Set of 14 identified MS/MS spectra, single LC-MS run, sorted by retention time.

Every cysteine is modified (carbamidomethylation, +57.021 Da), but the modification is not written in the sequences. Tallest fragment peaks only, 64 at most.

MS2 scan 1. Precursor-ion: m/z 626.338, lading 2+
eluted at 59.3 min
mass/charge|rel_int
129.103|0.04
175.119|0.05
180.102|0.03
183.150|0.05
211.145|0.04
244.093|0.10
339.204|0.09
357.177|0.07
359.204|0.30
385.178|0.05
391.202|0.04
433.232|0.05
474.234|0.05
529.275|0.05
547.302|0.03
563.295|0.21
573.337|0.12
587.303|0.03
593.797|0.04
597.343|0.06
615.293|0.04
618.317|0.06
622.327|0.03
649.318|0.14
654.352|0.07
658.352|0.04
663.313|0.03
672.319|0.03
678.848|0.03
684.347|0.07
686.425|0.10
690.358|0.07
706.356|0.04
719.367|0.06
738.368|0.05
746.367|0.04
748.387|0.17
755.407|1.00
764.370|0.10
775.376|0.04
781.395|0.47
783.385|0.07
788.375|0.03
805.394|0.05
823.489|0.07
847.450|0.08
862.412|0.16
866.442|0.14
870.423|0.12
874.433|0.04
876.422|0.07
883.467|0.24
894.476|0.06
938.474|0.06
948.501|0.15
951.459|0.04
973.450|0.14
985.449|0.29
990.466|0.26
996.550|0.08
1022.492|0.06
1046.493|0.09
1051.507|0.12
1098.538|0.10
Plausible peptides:
1. ASPIQPALDPSR - secure
Share of listed intensity explained: 31%; Bond coverage: 8 of 11; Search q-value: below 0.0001; Stretches of unproven order: A1-S2, A7-L8, P10-S11
Peaks accounted for: 175.12: y1 | 339.20: int PIQ | 359.20: y3 | 433.23: y8-H2O^2+ | 474.23: y4 | 547.30: y10^2+ | 658.35: y6 | 755.41: y7 | 866.44: y8-NH3 | 883.47: y8 | 996.55: y9

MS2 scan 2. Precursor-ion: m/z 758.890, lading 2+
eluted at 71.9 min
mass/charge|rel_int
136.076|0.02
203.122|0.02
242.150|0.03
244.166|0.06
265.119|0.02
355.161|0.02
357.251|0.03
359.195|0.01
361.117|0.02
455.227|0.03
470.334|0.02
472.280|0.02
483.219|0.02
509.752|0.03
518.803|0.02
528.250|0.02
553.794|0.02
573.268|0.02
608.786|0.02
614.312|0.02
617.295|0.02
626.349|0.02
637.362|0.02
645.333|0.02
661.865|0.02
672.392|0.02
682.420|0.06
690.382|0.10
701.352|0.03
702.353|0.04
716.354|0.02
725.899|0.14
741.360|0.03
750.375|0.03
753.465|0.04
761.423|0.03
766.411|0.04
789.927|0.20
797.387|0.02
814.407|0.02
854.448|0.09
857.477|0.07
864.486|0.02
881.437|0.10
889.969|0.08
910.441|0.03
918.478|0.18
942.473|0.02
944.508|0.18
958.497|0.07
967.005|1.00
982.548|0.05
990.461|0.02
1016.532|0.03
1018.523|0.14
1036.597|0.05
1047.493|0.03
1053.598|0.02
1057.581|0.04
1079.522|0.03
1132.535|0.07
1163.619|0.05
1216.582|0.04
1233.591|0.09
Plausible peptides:
1. VMDNLSGQTVIDPK - probable
Share of listed intensity explained: 12%; Bond coverage: 7 of 13; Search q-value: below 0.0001; Stretches of unproven order: V1-N4, G7-Q8, T9-V10, P13-K14
Peaks accounted for: 203.12: a2 | 244.17: y2 | 359.20: y3 | 472.28: y4 | 573.27: b5 | 672.39: y6 | 750.38: parent-NH3^2+ | 857.48: y8 | 944.51: y9 | 1057.58: y10
Another precursor seems to contribute: IGITNHDEYSLVR [z=2] - 766.41: y6 | 881.44: y7 | 1132.54: y9 | 1233.59: y10

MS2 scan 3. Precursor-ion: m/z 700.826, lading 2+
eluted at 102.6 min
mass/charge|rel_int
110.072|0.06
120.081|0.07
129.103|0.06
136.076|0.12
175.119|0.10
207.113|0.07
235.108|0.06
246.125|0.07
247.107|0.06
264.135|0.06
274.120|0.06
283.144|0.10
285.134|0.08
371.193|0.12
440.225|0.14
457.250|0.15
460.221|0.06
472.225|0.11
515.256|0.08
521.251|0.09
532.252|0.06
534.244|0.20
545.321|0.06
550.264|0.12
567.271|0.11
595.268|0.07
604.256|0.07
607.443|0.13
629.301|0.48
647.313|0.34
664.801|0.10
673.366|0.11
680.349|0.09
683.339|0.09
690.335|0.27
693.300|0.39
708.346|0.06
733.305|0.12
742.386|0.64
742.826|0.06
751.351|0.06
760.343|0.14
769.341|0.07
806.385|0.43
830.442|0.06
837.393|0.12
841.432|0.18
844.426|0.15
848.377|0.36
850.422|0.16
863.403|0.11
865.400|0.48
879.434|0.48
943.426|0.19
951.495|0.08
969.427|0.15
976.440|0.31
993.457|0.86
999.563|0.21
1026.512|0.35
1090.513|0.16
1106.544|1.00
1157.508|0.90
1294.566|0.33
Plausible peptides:
1. FYFHLGDAM[+15.9949]QR - secure
Share of listed intensity explained: 31%; Bond coverage: 6 of 10; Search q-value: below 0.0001; Stretches of unproven order: F1-Y2, G6-D7, A8-Q10
Peaks accounted for: 110.07: immonium H | 120.08: immonium F | 136.08: immonium Y | 175.12: y1 | 283.14: a2 | 440.23: y8-CH4SO^2+ | 457.25: y4-CH4SO | 472.23: y8^2+ | 521.25: y4 | 567.27: a4 | 595.27: b4 | 629.30: y6-CH4SO | 690.34: b5-H2O | 693.30: y6 | 708.35: b5 | 742.39: y7-CH4SO | 806.39: y7 | 1026.51: y9-CH4SO | 1090.51: y9

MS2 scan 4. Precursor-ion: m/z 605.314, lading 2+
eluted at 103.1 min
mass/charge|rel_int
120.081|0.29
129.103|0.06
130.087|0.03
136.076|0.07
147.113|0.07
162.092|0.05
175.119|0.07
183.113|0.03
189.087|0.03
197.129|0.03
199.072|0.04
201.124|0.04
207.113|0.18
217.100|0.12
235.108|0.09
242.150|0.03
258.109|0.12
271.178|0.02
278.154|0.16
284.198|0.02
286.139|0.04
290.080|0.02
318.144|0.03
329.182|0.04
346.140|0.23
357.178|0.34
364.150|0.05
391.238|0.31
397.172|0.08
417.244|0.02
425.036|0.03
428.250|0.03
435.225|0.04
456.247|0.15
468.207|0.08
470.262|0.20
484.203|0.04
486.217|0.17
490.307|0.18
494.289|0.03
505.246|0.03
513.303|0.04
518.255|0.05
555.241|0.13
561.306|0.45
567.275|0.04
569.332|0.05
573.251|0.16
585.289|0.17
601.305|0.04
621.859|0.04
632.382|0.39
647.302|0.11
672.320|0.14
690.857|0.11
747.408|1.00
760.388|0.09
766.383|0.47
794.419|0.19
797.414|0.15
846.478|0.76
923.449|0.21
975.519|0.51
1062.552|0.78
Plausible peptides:
1. FSEVDAAVIMK - secure
Share of listed intensity explained: 59%; Bond coverage: 9 of 10; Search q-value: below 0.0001; Stretches of unproven order: none
Peaks accounted for: 120.08: immonium F | 129.10: y1-H2O | 130.09: y1-NH3 | 147.11: y1 | 207.11: a2 | 217.10: b2-H2O | 235.11: b2 | 242.15: int AAV | 258.11: int DAA | 278.15: y2 | 284.20: int AVI | 286.14: int VDA | 346.14: b3-H2O | 357.18: int VDAA | 364.15: b3 | 391.24: y3 | 490.31: y4 | 632.38: y6 | 747.41: y7 | 846.48: y8 | 975.52: y9 | 1062.55: y10

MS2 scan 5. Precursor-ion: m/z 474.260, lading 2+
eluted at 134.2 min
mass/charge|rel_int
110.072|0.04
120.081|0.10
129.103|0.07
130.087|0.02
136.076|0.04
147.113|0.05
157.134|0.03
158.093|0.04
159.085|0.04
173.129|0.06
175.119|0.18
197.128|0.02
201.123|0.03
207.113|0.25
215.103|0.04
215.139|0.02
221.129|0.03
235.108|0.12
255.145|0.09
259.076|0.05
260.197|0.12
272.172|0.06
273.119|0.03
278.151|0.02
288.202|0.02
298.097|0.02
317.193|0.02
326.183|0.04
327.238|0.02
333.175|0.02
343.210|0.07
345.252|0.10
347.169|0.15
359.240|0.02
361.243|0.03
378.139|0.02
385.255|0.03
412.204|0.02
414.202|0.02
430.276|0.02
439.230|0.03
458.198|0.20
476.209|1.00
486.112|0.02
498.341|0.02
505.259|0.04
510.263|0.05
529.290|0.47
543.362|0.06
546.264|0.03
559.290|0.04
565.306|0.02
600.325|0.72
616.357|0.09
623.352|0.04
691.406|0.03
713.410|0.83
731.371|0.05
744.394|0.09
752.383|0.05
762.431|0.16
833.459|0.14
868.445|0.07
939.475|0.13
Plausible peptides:
1. SFLAWAPR - secure
Share of listed intensity explained: 46%; Bond coverage: 6 of 7; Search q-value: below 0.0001; Stretches of unproven order: S1-F2
Peaks accounted for: 120.08: immonium F | 158.09: y1-NH3 | 175.12: y1 | 207.11: a2 | 235.11: b2 | 255.15: y2-NH3 | 272.17: y2 | 326.18: y3-NH3 | 343.21: y3 | 529.29: y4 | 600.33: y5 | 713.41: y6

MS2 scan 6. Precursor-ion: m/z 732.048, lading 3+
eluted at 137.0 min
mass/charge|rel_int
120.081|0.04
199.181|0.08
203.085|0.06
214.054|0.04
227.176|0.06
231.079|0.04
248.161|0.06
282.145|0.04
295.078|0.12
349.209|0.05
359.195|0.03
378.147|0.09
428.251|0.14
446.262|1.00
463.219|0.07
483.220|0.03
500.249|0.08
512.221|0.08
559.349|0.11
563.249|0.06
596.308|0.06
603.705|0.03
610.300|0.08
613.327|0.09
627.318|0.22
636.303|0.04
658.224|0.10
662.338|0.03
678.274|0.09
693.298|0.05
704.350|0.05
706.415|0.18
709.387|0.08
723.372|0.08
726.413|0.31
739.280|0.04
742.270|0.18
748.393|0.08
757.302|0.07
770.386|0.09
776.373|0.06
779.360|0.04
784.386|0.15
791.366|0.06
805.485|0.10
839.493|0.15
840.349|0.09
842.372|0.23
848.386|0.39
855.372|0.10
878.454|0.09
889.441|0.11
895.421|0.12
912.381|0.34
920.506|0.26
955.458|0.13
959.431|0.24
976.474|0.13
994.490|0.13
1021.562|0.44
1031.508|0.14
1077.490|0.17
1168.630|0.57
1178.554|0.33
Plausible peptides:
1. ILASGANVILTTQGIDDM[+15.9949]AM[+15.9949]K - probable
Share of listed intensity explained: 25%; Bond coverage: 8 of 20; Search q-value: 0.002; Stretches of unproven order: A3-N7, L10-Q13, M18-K21
Peaks accounted for: 199.18: a2 | 227.18: b2 | 512.22: y4 | 563.25: y5-CH4SO | 678.27: y6-CH4SO | 709.39: b8-NH3 | 726.41: b8 | 742.27: y6 | 784.39: y14^2+ | 839.49: b9 | 848.39: y8-CH4SO | 855.37: y7 | 912.38: y8 | 1077.49: y10-CH4SO

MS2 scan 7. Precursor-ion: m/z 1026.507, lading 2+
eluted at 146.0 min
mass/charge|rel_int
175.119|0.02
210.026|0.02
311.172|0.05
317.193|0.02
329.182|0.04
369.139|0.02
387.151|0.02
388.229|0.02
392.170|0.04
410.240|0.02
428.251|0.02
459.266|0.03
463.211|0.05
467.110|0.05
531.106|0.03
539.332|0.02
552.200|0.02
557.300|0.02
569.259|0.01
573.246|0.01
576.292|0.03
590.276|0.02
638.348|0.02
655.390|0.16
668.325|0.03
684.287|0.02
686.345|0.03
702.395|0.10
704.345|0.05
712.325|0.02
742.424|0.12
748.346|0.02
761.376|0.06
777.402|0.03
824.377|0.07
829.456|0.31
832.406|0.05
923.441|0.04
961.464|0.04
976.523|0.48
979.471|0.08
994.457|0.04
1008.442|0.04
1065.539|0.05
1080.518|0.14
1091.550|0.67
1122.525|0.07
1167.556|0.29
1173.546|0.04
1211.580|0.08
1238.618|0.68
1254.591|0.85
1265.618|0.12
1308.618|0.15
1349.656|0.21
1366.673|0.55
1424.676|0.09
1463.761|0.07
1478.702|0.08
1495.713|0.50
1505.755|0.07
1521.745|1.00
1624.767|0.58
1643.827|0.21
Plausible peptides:
1. LSQVEEQFDFSSPVAAAAR - secure
Share of listed intensity explained: 53%; Bond coverage: 14 of 18; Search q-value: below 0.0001; Stretches of unproven order: L1-Q3, P13-V14
Peaks accounted for: 175.12: y1 | 311.17: b3-H2O | 317.19: y3 | 329.18: b3 | 369.14: int EEQ-H2O | 387.15: int EEQ | 388.23: y4 | 410.24: b4-H2O | 428.25: b4 | 459.27: y5 | 557.30: b5 | 655.39: y7 | 668.33: b6-H2O | 686.35: b6 | 742.42: y8 | 829.46: y9 | 961.46: b8 | 976.52: y10 | 1091.55: y11 | 1238.62: y12 | 1349.66: y13-NH3 | 1366.67: y13 | 1478.70: y14-NH3 | 1495.71: y14 | 1624.77: y15

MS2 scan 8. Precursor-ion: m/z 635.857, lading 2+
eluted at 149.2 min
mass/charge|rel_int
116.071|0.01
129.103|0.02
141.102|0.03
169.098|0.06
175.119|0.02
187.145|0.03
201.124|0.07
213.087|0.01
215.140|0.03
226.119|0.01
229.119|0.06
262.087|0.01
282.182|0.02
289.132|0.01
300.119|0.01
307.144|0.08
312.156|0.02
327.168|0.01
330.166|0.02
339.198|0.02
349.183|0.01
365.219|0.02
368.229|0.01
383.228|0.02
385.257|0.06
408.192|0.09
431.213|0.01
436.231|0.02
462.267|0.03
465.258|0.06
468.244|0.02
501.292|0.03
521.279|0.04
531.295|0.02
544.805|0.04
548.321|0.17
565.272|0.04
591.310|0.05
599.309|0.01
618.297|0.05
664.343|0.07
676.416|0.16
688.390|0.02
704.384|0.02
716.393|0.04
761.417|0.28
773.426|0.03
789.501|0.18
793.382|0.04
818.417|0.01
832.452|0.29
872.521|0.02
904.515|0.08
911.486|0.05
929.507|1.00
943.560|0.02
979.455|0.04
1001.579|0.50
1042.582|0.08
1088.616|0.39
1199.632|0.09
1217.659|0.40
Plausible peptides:
1. DILPAGLELSSR - secure
Share of listed intensity explained: 43%; Bond coverage: 8 of 11; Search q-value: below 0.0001; Stretches of unproven order: D1-I2, G6-L7
Peaks accounted for: 141.10: int PA-CO | 169.10: int PA | 175.12: y1 | 201.12: a2 | 226.12: int PAG | 229.12: b2 | 282.18: int LPA | 312.16: int ELS-H2O | 330.17: int ELS | 349.18: y3 | 462.27: y4 | 465.26: y9^2+ | 468.24: int PAGLE | 591.31: y5 | 761.42: y7 | 832.45: y8 | 904.52: b9-H2O | 929.51: y9 | 1042.58: y10
Another precursor seems to contribute: STPAITLESPDIKYPLR [z=3] - 385.26: y3 | 548.32: y4 | 676.42: y5 | 789.50: y6 | 1001.58: y8 | 1088.62: y9 | 1217.66: y10

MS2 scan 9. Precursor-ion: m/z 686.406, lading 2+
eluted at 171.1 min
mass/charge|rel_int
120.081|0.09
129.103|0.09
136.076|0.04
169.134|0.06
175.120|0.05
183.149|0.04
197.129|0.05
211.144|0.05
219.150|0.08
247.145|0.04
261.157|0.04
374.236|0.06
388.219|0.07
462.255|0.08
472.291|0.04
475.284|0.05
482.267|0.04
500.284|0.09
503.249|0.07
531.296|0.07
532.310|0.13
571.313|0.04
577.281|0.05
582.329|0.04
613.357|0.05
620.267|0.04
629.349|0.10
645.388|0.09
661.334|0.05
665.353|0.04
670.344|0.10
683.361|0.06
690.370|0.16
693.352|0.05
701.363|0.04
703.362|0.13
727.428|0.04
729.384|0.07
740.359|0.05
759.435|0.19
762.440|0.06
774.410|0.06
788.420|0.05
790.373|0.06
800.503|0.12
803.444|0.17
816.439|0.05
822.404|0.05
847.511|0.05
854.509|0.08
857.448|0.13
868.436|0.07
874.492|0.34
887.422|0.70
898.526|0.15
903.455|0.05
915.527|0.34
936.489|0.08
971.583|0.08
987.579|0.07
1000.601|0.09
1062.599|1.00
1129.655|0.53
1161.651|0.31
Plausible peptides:
1. IPVFGVNIGTVQK - secure
Share of listed intensity explained: 34%; Bond coverage: 8 of 12; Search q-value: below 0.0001; Stretches of unproven order: I1-P2, G5-V6, V11-K13
Peaks accounted for: 120.08: immonium F | 129.10: y1-H2O | 183.15: a2 | 211.14: b2 | 374.24: y3 | 475.28: y4 | 532.31: y5 | 645.39: y6 | 727.43: b7 | 759.44: y7 | 915.53: y9 | 1062.60: y10 | 1161.65: y11
Another precursor seems to contribute: KQDKPIM[+15.9949]QSIALLDSLDK [z=3] - 462.26: y4 | 500.28: b4 | 577.28: y5 | 690.37: y6 | 874.49: y8 | 987.58: y9

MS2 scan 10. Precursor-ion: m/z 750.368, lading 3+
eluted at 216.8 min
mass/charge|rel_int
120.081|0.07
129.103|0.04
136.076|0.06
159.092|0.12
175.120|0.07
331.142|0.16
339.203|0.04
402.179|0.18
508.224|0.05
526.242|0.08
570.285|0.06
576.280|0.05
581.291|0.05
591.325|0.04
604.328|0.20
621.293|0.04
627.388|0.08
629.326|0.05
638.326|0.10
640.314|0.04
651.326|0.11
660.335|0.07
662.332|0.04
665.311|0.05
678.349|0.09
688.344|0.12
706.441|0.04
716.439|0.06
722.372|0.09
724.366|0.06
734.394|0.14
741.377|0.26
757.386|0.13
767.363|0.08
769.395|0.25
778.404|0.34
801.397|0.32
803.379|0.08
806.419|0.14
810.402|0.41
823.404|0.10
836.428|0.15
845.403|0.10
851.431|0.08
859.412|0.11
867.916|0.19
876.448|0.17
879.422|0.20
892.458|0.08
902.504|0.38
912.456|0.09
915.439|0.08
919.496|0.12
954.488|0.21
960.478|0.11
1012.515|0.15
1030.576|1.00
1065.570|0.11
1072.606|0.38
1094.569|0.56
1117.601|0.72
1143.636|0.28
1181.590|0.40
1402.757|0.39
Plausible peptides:
1. SGWAIDPFGHSPTM[+15.9949]AYLLNR - probable
Share of listed intensity explained: 47%; Bond coverage: 8 of 19; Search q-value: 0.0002; Stretches of unproven order: S1-W3, P7-F8, G9-H10, P12-N19
Peaks accounted for: 120.08: immonium F | 136.08: immonium Y | 159.09: immonium W | 175.12: y1 | 331.14: b3 | 402.18: b4 | 526.24: int PFGHS | 651.33: y11-NH3^2+ | 688.34: y12^2+ | 778.40: y14-CH4SO^2+ | 801.40: y14-H2O^2+ | 810.40: y14^2+ | 859.41: y15-NH3^2+ | 867.92: y15^2+ | 1030.58: y9-CH4SO | 1094.57: y9 | 1117.60: y10-CH4SO | 1181.59: y10

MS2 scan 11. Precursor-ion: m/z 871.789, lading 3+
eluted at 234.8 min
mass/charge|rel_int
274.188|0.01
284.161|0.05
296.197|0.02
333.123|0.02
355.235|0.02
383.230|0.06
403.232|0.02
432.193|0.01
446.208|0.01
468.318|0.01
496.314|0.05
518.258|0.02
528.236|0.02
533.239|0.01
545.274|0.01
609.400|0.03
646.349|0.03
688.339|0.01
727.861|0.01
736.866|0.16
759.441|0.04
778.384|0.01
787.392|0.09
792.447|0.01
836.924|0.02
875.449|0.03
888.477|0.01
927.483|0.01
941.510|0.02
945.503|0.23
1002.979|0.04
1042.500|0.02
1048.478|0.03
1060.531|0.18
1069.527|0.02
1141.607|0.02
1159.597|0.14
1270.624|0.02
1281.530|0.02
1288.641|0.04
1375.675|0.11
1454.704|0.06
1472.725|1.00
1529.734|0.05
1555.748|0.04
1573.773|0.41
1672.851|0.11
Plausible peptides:
1. SPVVLLSNMVTPSEVDGELKDEVR - secure
Share of listed intensity explained: 92%; Bond coverage: 18 of 23; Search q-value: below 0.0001; Stretches of unproven order: S1-V3, S7-M9, V23-R24
Peaks accounted for: 274.19: y2 | 284.16: b3 | 296.20: int PVV | 333.12: int SNM | 355.24: a4 | 383.23: b4 | 403.23: y3 | 432.19: int SNMV | 446.21: int LSNM | 468.32: a5 | 496.31: b5 | 518.26: y4 | 609.40: b6 | 646.35: y5 | 688.34: y12^2+ | 727.86: y13-H2O^2+ | 736.87: y13^2+ | 759.44: y6 | 778.38: y14-H2O^2+ | 787.39: y14^2+ | 836.92: y15^2+ | 888.48: y7 | 927.48: y8-H2O | 941.51: b9 | 945.50: y8 | 1002.98: y18^2+ | 1060.53: y9 | 1159.60: y10 | 1270.62: y11-H2O | 1288.64: y11 | 1375.68: y12 | 1454.70: y13-H2O | 1472.73: y13 | 1573.77: y14 | 1672.85: y15

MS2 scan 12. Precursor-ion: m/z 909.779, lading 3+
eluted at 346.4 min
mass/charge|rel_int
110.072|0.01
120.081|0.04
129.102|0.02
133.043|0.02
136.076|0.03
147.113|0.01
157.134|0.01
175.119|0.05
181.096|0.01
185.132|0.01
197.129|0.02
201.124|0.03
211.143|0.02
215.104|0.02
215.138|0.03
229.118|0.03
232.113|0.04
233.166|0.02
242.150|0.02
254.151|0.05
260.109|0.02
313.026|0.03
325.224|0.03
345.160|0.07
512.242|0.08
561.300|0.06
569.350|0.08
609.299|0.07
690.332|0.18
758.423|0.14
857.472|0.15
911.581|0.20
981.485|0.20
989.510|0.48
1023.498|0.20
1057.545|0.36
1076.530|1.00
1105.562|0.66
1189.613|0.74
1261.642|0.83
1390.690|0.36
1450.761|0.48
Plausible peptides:
1. LACVYCPVGEEFLLSWLEEEKR - probable
Share of listed intensity explained: 40%; Bond coverage: 8 of 21; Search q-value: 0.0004; Stretches of unproven order: L1-A2, V4-L13, W16-L17, E19-K21
Peaks accounted for: 120.08: immonium F | 133.04: immonium C(cam) | 136.08: immonium Y | 157.13: a2 | 175.12: y1 | 185.13: b2 | 254.15: int PVG | 345.16: b3 | 561.30: y4 | 690.33: y5 | 989.51: y7 | 1076.53: y8 | 1189.61: y9

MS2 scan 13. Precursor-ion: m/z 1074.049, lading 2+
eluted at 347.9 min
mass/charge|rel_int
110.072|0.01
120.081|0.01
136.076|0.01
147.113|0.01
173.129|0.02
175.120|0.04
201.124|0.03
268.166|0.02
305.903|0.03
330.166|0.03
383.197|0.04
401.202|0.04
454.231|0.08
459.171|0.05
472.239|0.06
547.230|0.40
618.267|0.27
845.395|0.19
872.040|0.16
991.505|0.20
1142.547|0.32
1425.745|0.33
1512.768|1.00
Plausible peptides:
1. SLEAAVSGLLTM[+15.9949]LNLAPCDR - probable
Share of listed intensity explained: 46%; Bond coverage: 8 of 19; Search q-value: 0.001; Stretches of unproven order: S1-L2, V6-L13, N14-L15, P17-D19
Peaks accounted for: 173.13: a2 | 175.12: y1 | 201.12: b2 | 330.17: b3 | 383.20: b4-H2O | 401.20: b4 | 454.23: b5-H2O | 472.24: b5 | 547.23: y4 | 618.27: y5 | 845.40: y7 | 1425.75: y13-CH4SO

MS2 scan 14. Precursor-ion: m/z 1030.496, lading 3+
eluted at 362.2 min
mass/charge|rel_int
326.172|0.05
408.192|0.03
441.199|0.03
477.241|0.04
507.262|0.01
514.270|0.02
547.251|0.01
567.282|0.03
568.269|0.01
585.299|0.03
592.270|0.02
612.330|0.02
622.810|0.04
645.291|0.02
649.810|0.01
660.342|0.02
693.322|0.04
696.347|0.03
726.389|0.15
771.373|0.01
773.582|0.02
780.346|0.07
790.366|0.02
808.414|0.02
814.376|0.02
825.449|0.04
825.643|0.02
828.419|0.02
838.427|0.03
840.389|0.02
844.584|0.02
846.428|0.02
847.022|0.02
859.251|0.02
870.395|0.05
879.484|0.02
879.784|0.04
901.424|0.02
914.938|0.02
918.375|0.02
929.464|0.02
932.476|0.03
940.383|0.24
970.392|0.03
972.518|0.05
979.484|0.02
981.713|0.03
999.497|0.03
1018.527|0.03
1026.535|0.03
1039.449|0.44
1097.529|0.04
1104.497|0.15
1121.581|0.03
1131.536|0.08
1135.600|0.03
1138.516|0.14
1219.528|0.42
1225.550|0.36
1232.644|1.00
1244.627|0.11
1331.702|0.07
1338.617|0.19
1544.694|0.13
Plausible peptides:
1. VATAGNAPYTANLFCSLLSVVCSTDTSNR - probable
Share of listed intensity explained: 38%; Bond coverage: 13 of 28; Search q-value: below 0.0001; Stretches of unproven order: V1-N6, P8-N12, F14-L17, T26-R29
Peaks accounted for: 477.24: y4 | 514.27: b6 | 547.25: int PYTAN | 567.28: b7-H2O | 568.27: b7-NH3 | 585.30: b7 | 592.27: y5 | 693.32: y6 | 780.35: y7 | 940.38: y8 | 999.50: b11-H2O | 1039.45: y9 | 1131.54: b12 | 1138.52: y10 | 1225.55: y11 | 1244.63: b13 | 1338.62: y12

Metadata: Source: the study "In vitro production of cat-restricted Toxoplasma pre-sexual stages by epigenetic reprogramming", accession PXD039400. The study covers Homo sapiens and Toxoplasma gondii RH. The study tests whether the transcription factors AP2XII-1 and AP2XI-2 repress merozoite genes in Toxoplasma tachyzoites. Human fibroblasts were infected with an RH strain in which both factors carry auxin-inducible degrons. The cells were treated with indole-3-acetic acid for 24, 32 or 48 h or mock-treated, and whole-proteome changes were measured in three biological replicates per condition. Experimental condition: strain: RH AP2XII-1 mAID / AP2XI-2 mAID; material: infected human foreskin fibroblast cells; genotype: AP2XII-1 and AP2XI-2 conditional double knockdown (auxin-inducible degron); treatment: indole-3-acetic acid (AP2 depletion); time: 48 h; medium: DMEM with 10% fetal bovine serum. Enzymatic digestion was performed using trypsin. Instrument: Q Exactive HF.